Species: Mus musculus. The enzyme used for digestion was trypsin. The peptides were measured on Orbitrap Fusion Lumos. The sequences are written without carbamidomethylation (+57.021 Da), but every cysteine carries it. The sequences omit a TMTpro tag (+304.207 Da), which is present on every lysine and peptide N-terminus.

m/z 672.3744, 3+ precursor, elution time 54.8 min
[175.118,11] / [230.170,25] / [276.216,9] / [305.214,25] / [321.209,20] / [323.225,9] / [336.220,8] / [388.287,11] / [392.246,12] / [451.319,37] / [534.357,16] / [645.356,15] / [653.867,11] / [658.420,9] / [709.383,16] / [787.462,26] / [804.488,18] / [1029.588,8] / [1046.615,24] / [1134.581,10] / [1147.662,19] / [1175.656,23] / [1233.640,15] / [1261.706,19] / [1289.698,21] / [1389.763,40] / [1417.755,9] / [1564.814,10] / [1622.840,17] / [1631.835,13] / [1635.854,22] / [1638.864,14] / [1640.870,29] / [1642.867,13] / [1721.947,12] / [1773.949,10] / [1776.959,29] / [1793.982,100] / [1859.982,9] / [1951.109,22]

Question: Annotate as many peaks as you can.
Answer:
451.319	y1
804.488	b4
1046.615	b6
1175.656	b7
1289.698	b8
645.356	b8(2+)
1417.755	b9
709.383	b9(2+)
534.357	y2-CH4SO
658.420	b3-NH3
787.462	b4-NH3
1029.588	b6-NH3
1147.662	a7
1261.706	a8
1389.763	a9
305.214	tag ion

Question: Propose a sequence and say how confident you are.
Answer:
1) TRLELEENQM(+15.99)K - 99%

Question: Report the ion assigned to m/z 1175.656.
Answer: m/z 1175.656, ion b7, the first 7 residues (TRLELEE), charge 1+.

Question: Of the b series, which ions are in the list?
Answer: b4, b6, b7, b8 and b9.